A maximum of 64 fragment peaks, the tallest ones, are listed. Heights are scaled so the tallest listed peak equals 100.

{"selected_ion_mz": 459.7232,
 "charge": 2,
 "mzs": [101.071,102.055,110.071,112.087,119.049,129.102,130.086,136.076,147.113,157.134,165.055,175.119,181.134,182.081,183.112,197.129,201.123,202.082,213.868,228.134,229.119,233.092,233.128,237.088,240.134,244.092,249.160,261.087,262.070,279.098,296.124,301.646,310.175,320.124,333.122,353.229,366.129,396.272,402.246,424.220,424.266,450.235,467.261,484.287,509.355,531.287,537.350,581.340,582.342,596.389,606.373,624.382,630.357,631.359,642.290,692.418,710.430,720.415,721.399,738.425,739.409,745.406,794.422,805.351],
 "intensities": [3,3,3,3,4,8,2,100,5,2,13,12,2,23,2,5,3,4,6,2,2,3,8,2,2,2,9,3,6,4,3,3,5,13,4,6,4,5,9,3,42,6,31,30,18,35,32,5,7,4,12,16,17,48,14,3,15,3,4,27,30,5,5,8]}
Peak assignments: 147.113 y1 | 310.175 y2 | 424.220 y3 | 642.290 y5 | 805.351 y6 | 129.102 y1-H2O | 130.086 y1-NH3 | 249.160 a2 | 333.122 int SMN | 136.076 imm(Y)
Peptide: IYSMNYK
Confidence: moderate, 75%
Runners-up: something else (very weak, 25%)
Observed mass: 917.432 Da

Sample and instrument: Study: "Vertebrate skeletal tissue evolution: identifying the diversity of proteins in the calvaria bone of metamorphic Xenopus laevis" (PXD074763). The sample was taken from Xenopus laevis. The sample was digested using trypsin. Instrument | Q Exactive HF-X. These are deconvoluted peaks, so an ion of higher charge, the precursor included, can appear at its 1+ m/z.